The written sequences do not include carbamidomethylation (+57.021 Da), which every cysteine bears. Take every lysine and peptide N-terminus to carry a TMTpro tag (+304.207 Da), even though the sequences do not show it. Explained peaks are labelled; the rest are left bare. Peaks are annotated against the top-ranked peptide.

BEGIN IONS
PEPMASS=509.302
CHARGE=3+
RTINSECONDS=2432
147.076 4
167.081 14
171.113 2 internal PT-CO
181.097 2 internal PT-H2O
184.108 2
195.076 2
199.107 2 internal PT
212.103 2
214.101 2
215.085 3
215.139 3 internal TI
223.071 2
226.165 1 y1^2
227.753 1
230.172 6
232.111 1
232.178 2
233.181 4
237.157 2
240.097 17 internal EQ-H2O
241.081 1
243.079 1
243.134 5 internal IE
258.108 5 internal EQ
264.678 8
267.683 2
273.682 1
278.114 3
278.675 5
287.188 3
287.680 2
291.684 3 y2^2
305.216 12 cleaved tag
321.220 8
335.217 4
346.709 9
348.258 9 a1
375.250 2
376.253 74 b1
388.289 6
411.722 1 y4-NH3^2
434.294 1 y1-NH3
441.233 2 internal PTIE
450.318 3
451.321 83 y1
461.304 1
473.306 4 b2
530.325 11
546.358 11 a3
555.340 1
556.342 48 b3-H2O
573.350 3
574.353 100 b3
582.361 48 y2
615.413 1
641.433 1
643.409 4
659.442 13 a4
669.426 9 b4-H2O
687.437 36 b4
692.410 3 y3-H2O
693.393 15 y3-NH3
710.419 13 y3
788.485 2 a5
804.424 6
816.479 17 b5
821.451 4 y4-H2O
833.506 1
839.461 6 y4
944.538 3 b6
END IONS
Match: APTIEQMK
Assignment confidence: 0.99
Elemental formula: C55[13C]14H118N12[15N]4O19S
Theoretical neutral mass: 1524.8831 Da
Cleavages seen: 7 of 7
Species: Homo sapiens
Precursor neutral mass: 1524.884 Da
Residues whose order the peaks leave open: none

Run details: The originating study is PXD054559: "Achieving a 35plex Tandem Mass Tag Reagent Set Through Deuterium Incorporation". The sample was sourced from Homo sapiens. Sample conditions: material: cells. Cleaved with trypsin. Ions fragmented via HCD.